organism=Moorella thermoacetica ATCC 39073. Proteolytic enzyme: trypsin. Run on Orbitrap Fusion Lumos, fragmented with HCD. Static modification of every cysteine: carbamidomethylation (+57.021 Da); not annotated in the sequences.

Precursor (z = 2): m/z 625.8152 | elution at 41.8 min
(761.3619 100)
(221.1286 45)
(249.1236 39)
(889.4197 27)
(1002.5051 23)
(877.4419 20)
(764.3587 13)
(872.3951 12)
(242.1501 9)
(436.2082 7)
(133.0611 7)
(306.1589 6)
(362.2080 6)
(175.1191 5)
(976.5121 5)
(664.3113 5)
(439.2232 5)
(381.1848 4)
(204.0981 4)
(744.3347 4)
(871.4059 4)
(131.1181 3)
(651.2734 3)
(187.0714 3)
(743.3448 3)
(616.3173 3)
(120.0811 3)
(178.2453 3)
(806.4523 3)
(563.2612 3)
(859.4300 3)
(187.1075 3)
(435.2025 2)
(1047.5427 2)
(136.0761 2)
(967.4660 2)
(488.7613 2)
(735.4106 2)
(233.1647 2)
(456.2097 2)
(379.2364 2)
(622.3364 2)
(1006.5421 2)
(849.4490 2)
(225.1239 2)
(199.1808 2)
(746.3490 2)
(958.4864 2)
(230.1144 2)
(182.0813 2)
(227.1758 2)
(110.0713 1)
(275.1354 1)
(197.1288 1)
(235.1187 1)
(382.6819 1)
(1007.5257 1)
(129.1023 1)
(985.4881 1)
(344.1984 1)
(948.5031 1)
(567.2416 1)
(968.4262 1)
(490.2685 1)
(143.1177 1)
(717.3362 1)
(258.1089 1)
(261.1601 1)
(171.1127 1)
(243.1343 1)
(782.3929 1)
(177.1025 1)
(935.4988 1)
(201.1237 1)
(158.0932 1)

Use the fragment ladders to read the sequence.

The uncharged mass of the precursor at m/z 625.8152 (2+) is 1249.616 Da.

From the C-terminus, the y series, with water plus one proton (19.018) as its origin:
y1 175.1191: +156.1013 = R
y2 306.1589: +131.0398 = M
y3 435.2025: +129.0436 = E
y4 563.2612: +128.0587 = Q
y5 664.3113: +101.0501 = T
y6 761.3619: +97.0506 = P
y7 889.4197: +128.0578 = Q
y8 1002.5051: +113.0854 = L/I
From the final y ion to the whole peptide (MH+): 248.12 = maybe F + T; order not shown

b ions read from the N-terminal end; the starting point is a proton (1.007):
b2 249.1236: +248.1163 = maybe F + T; order not shown
b3 362.2080: +113.0844 = L/I
b4 490.2685: +128.0605 = Q

That gives (248.1163 Da)LQPTQEMR; these steps do not settle the rest. Each L may be isoleucine.

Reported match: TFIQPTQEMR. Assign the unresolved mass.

- TF: calculated 248.116, observed 248.1163
The peptide's calculated mass is 1249.613 Da.

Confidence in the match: very high
Fragment matches: 120.0811 = F immonium | 158.0932 = y_1-NH3 | 175.1191 = y_1 | 221.1286 = a_2 | 230.1144 = internal TQ | 233.1647 = internal FI-CO | 242.1501 = internal IQ | 249.1236 = b_2 | 258.1089 = internal QE | 261.1601 = internal FI | 306.1589 = y_2 | 344.1984 = b_3-H2O | 362.2080 = b_3 | 381.1848 = y_6++ | 435.2025 = y_3 | 436.2082 = y_7-H2O++ | 456.2097 = internal PTQE | 490.2685 = b_4 | 563.2612 = y_4 | 664.3113 = y_5 | 743.3448 = y_6-H2O | 744.3347 = y_6-NH3 | 761.3619 = y_6 | 871.4059 = y_7-H2O | 872.3951 = y_7-NH3 | 889.4197 = y_7 | 1002.5051 = y_8